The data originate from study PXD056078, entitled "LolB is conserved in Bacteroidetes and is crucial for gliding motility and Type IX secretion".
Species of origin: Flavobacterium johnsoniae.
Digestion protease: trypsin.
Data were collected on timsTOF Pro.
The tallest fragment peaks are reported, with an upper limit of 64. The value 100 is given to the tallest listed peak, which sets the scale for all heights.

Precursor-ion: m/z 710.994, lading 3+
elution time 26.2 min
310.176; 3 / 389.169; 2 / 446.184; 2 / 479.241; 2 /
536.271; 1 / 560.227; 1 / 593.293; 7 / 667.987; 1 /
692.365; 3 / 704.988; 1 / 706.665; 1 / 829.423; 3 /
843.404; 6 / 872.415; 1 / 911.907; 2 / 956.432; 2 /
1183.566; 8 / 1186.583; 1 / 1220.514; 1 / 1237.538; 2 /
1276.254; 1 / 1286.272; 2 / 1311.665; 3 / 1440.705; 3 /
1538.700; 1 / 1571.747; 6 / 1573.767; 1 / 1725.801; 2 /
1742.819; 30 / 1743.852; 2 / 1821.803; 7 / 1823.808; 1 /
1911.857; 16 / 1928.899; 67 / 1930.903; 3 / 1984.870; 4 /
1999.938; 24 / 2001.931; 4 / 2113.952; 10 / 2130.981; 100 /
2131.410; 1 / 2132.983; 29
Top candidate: MAWGNMEKPEQHVGPEYK (secure, 99%)
Monoisotopic mass: 2129.9663 Da
Matched intensity: 83%
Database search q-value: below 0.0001
Protein match: CarboxypepD_reg-like domain-containing protein (SAMN05444388_11198, A0A1M5TEN5)
Species: Flavobacterium johnsoniae
Observed mass: 2129.960 Da
Peak identities: precursor (2130.98); y16 (1928.90); y15 (1742.82); y17 (1999.94); y16-NH3 (1911.86); y10 (1183.57); b16 (1821.80); y5 (593.29); y13 (1571.75); y14²⁺ (843.40); b17 (1984.87); y12 (1440.71); y6 (692.37); y11 (1311.67); y2 (310.18); y7 (829.42); b4 (446.18); y16-NH3²⁺ (956.43); y15-NH3 (1725.80); b3 (389.17); y8²⁺ (479.24); b13 (1538.70); b5 (560.23); precursor-H2O³⁺ (704.99); y4 (536.27)